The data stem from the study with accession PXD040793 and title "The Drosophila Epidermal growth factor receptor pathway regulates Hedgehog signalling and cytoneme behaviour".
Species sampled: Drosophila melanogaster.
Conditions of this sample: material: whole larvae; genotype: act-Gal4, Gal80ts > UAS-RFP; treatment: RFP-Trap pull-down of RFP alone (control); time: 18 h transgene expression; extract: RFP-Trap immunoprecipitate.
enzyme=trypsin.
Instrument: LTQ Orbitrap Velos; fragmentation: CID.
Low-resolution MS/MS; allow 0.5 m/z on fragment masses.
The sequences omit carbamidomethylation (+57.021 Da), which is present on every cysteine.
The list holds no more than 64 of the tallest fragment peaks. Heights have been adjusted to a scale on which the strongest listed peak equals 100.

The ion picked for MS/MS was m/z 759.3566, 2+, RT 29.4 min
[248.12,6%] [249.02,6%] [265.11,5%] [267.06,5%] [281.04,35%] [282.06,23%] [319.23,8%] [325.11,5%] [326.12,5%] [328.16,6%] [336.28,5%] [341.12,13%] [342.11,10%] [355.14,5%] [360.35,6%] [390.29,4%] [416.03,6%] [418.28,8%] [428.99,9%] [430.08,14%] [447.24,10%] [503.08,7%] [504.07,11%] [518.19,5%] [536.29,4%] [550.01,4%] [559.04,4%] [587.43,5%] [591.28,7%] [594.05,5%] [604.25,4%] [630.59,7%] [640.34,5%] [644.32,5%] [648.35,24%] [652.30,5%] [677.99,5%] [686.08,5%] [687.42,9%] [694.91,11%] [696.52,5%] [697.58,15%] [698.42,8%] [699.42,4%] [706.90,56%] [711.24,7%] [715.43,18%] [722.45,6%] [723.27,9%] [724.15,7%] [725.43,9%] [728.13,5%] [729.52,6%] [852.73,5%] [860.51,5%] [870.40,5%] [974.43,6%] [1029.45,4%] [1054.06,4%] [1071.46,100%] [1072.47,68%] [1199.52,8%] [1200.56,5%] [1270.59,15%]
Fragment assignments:
b2: 248.12
b3: 319.23
y4: 390.29
b4-H2O: 428.99
b4-NH3: 430.08
b4: 447.24
y11++: 536.29
y6: 591.28
b6-H2O: 640.34
y7: 648.35
y14-H2O++: 706.90
y9: 860.51
b8: 870.40
y10: 974.43
y11: 1071.46
y11 iso1: 1072.47
y12: 1199.52
y12 iso1: 1200.56
y13: 1270.59
Putative peptide: SCAQPNVLGNSGADK
Estimated confidence: 99%
Modified residues: only the fixed ones; Molecular formula: C60H100N20O24S; Calculated monoisotopic mass: 1516.6940 Da; Mass error: +3.1 ppm; Cleavages seen: 8 of 14; Protein: GEO08105p1 (Dmel\CG30197, Q8MKJ5); Location: 59-73; Residues whose order the peaks leave open: S1-C2, V7-L8, N10-S11, G12-K15